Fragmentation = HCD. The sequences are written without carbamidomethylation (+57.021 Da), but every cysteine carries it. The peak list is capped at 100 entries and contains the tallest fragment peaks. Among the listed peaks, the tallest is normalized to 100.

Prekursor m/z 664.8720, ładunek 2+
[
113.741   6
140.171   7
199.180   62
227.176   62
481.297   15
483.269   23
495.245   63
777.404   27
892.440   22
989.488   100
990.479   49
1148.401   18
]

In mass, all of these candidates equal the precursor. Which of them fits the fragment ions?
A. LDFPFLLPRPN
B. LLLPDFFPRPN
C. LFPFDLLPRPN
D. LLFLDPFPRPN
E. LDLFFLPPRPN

(B)

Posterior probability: 0.99
Fragment assignments: 483.269 y4 | 777.404 y6 | 892.440 y7 | 989.488 y8 | 495.245 y8(2+) | 227.176 b2 | 199.180 a2